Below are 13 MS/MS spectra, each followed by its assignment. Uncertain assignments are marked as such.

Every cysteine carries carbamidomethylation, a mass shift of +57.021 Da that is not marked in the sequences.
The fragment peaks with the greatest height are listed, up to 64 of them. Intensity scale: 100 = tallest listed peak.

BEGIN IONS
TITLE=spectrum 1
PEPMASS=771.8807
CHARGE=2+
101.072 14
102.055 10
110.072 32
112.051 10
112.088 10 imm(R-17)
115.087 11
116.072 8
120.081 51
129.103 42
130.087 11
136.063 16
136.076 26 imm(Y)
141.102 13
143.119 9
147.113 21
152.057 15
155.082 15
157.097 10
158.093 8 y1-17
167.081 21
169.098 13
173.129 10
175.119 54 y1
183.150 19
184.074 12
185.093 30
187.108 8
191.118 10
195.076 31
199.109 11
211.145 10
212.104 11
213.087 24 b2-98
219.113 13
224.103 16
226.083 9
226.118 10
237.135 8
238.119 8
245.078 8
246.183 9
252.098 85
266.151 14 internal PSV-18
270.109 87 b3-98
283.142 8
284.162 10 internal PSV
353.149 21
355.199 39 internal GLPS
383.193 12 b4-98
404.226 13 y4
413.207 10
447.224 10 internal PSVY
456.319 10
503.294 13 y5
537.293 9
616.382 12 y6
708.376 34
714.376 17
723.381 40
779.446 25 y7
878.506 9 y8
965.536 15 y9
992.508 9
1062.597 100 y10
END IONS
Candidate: [Acetyl]-S[Phospho]TGLPSVYIVSAAR
Confidence: 65%
Other contenders: [Acetyl]-ST[Phospho]GLPSVYIVSAAR (confidence 30%)
These differ only in where the modification sits.

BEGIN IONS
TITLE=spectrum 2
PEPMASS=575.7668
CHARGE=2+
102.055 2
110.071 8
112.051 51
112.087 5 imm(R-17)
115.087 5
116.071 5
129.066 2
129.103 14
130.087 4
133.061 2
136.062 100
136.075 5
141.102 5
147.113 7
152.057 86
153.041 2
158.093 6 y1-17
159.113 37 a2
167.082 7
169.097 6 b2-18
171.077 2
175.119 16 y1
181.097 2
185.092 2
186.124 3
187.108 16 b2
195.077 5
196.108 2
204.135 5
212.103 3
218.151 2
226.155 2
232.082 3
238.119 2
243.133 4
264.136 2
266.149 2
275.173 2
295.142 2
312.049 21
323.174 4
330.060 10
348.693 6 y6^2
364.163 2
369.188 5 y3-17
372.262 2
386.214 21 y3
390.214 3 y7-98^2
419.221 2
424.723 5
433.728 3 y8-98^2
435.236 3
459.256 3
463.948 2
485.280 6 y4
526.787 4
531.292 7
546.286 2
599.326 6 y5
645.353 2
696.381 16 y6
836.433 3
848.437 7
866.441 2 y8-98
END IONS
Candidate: SVST[Phospho]PNVPNR
Confidence: 85%
Other contenders: SVS[Phospho]TPNVPNR (confidence 15%)
These differ only in where the modification sits.
Matched intensity: 26%

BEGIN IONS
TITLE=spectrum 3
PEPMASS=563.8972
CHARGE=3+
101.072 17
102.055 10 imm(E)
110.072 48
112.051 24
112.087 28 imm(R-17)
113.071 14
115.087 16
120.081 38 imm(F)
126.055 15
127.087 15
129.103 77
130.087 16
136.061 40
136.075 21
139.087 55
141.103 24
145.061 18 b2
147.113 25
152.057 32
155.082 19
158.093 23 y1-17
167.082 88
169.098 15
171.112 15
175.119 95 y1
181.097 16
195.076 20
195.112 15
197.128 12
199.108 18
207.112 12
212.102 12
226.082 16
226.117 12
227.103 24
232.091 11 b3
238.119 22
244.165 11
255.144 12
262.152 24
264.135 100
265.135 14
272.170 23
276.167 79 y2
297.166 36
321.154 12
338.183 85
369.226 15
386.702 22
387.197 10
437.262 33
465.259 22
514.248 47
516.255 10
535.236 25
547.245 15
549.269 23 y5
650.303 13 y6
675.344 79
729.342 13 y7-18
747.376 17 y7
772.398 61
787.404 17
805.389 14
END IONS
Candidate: SGSFGPES[Phospho]NPTSADTR
Confidence: 75%
Other contenders: SGS[Phospho]FGPESNPTSADTR (confidence 5%); another sequence or form (confidence 20%)
These differ only in where the modification sits.

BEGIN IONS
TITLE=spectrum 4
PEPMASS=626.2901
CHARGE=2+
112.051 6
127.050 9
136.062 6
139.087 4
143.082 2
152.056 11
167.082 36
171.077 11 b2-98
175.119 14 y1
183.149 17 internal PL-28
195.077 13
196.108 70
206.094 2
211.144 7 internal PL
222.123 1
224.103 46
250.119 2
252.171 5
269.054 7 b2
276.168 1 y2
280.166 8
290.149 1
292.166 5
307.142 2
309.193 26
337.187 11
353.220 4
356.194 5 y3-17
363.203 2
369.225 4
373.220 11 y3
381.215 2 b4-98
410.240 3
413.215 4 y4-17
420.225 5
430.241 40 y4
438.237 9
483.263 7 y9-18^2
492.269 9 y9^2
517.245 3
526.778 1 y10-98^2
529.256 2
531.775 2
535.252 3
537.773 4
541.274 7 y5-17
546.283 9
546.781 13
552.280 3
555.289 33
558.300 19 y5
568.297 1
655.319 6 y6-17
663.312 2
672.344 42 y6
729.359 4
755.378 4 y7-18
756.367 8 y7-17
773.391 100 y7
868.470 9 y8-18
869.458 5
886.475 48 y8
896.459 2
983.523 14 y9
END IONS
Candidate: TS[Phospho]PLTNQGPTR
Confidence: 98%
Matched intensity: 51%

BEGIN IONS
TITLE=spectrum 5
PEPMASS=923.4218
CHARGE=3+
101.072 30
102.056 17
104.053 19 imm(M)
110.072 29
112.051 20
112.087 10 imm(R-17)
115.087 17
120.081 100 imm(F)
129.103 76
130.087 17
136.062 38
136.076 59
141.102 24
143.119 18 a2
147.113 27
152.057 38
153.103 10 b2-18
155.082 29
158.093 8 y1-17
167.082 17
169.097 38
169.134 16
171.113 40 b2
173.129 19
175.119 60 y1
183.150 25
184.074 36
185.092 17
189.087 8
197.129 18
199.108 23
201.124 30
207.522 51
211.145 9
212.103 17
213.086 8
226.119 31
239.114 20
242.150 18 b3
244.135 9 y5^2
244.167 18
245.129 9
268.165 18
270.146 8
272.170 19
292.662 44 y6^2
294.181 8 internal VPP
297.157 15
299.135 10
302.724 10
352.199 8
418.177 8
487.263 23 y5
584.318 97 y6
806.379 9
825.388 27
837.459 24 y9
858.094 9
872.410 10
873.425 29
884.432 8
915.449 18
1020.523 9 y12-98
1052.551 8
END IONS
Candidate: LGAVSGGSGWAFGSGMPMGGS[Phospho]PGVPPGSAR
Confidence: 80%
Other contenders: another sequence or form (confidence 20%)

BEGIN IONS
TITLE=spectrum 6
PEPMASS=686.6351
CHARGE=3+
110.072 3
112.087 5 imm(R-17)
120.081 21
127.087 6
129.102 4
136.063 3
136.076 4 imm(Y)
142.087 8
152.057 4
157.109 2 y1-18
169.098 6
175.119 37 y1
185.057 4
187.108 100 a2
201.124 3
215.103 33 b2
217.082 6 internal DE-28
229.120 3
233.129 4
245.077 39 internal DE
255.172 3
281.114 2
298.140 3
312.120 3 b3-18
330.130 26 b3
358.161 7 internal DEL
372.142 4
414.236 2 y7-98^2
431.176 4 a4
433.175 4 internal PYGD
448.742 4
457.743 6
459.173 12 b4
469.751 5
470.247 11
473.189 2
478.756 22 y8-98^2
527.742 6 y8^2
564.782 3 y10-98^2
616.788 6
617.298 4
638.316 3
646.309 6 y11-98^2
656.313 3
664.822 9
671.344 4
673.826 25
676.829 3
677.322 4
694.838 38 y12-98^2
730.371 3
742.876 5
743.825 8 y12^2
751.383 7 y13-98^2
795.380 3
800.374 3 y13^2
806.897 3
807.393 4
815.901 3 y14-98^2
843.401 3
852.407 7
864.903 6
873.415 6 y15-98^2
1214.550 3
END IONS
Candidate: DVDELPYGDERPSS[Phospho]SRR
Confidence: 40%
Other contenders: DVDELPYGDERPS[Phospho]SSRR (confidence 35%); DVDELPYGDERPSSS[Phospho]RR (confidence 25%)
These differ only in where the modification sits.

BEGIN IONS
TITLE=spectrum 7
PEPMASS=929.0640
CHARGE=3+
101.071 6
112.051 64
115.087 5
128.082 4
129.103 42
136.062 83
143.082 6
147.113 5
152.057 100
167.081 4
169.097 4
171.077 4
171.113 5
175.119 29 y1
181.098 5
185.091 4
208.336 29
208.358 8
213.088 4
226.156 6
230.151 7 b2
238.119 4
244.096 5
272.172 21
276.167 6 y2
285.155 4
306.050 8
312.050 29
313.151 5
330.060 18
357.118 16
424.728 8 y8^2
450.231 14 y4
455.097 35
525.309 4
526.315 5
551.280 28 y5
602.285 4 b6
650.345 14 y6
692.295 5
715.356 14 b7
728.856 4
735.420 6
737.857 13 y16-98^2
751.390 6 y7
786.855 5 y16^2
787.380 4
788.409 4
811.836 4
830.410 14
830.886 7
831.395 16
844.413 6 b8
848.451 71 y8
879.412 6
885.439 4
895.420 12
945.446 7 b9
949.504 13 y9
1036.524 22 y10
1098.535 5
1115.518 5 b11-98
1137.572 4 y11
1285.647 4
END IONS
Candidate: TKDGAEIETST[Phospho]PGGS[Phospho]GTSTPTVTSSTR
Confidence: 60%
Other contenders: TKDGAEIETS[Phospho]TPGGS[Phospho]GTSTPTVTSSTR (confidence 30%); another sequence or form (confidence 10%)
These differ only in where the modification sits.

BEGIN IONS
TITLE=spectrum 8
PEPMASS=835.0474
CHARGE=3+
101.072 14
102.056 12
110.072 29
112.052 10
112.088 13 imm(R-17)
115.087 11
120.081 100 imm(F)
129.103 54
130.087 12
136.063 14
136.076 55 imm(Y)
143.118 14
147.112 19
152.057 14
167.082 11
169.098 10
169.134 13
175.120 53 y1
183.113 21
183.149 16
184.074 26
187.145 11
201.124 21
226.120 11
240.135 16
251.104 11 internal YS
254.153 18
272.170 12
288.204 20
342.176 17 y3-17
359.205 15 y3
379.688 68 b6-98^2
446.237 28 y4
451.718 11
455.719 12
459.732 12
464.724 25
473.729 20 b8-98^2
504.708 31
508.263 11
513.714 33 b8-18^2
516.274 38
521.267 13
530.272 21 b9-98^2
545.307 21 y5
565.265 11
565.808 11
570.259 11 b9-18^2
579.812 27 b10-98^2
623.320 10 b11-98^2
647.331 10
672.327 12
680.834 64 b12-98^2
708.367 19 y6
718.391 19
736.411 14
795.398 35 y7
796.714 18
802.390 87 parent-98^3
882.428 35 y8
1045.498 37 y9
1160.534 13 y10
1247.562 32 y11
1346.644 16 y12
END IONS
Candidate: RNS[Phospho]RFDSTIVSDYSSYVSPSR
Confidence: 85%
Other contenders: RNSRFDS[Phospho]TIVSDYSSYVSPSR (confidence 5%); RNSRFDST[Phospho]IVSDYSSYVSPSR (confidence 5%)
These differ only in where the modification sits.
Matched intensity: 56%

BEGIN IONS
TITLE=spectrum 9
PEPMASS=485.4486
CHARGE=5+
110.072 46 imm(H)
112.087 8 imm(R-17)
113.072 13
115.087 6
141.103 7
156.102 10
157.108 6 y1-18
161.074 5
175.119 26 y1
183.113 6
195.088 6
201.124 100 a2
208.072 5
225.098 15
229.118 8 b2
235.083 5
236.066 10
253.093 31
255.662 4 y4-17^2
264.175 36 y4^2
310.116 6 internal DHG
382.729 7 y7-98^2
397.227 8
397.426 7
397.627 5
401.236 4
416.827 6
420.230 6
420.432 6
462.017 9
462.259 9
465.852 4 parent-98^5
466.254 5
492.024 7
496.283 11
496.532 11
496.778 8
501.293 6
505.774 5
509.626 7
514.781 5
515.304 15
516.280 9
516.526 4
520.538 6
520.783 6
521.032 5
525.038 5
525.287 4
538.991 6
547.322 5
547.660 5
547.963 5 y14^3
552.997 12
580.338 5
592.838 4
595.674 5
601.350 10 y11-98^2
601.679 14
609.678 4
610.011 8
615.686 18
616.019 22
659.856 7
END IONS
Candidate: DIDHGMISVRPPSRPAS[Phospho]PVRR
Confidence: 85%
Other contenders: another sequence or form (confidence 15%)
Matched intensity: 39%

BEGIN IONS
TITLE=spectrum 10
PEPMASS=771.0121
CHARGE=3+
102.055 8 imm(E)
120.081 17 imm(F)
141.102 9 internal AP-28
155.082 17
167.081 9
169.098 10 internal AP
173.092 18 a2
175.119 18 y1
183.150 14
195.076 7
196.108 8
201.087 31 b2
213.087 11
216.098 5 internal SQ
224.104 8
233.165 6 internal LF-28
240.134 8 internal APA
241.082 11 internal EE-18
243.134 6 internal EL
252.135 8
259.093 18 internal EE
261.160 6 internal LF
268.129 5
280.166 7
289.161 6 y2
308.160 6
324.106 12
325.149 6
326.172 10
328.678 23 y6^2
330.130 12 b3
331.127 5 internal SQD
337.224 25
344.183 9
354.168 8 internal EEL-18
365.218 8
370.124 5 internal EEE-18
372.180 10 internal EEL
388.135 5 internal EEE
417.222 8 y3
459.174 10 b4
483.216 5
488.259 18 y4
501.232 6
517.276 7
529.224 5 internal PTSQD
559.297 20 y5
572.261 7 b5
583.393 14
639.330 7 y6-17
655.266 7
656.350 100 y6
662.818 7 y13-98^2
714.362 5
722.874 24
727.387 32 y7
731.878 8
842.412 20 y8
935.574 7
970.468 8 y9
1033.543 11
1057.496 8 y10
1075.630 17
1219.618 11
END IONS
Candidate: AEEELFLGS[Phospho]PTSQDAPAAQNR
Confidence: 90%
Other contenders: AEEELFLGSPT[Phospho]SQDAPAAQNR (confidence 5%)
These differ only in where the modification sits.
Matched intensity: 63%

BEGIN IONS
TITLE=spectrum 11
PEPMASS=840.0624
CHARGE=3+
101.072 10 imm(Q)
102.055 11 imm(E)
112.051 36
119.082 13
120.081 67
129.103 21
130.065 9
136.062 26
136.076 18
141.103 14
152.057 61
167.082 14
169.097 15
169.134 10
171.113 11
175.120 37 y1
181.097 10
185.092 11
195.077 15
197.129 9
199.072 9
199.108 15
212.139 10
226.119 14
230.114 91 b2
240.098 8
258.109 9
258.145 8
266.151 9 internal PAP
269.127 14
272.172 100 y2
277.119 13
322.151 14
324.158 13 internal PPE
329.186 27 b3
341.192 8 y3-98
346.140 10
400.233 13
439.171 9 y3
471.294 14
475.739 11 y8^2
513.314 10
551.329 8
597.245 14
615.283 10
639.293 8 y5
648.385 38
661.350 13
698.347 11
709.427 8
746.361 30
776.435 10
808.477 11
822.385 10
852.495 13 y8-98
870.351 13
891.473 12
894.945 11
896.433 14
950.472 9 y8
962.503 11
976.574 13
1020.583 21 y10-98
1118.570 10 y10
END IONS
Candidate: TQVPPETGDSADTTPAPTIVTS[Phospho]PR
Confidence: 90%
Matched intensity: 34%

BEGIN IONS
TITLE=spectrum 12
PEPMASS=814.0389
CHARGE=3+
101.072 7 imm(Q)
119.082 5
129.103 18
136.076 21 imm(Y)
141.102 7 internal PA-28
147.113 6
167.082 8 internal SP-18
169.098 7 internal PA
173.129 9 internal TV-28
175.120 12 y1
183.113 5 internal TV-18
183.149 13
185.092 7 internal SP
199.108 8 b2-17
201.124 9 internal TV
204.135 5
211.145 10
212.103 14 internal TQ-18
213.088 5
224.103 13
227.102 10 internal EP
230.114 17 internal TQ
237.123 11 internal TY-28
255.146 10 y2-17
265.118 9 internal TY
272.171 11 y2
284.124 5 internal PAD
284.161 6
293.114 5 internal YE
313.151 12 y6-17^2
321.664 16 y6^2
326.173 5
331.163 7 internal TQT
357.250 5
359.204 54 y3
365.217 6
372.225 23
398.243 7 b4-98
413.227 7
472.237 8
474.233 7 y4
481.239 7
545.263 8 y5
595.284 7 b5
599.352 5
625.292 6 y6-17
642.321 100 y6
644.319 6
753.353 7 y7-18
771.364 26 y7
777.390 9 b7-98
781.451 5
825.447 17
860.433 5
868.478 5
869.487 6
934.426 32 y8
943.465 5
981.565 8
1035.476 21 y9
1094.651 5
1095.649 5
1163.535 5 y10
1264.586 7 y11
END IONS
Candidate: KSS[Phospho]IVS[Phospho]ITTVTQTYEPADSPR
Confidence: 40%
Other contenders: KS[Phospho]SIVS[Phospho]ITTVTQTYEPADSPR (confidence 20%); KSS[Phospho]IVSITT[Phospho]VTQTYEPADSPR (confidence 10%); KSS[Phospho]IVSIT[Phospho]TVTQTYEPADSPR (confidence 10%); another sequence or form (confidence 20%)
These differ only in where the modification sits.

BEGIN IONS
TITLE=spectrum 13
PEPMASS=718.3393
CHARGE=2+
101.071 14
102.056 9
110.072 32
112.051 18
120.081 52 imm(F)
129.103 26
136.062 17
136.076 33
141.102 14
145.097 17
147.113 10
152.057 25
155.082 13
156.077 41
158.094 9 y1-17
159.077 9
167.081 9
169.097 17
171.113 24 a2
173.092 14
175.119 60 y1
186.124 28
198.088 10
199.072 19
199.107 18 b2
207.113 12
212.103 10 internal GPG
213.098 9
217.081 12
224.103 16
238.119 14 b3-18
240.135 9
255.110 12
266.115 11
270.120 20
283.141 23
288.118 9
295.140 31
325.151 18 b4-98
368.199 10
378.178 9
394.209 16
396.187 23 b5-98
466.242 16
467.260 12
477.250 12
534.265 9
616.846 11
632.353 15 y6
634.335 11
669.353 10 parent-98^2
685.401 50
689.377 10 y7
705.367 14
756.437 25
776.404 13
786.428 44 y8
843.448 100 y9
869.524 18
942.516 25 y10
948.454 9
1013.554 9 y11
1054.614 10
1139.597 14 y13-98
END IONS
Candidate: TPGS[Phospho]AVGPGPGGFVR
Confidence: 98%
Matched intensity: 37%

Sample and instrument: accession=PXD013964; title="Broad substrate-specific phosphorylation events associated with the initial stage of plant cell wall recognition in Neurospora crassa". Organism of origin: Neurospora crassa. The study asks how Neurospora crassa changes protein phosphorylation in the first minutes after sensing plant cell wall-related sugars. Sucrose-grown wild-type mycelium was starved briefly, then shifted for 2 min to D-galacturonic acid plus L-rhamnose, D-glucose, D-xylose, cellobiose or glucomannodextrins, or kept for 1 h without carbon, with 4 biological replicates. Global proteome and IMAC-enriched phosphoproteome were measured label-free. The digestion used trypsin. The peptides were measured on Q Exactive.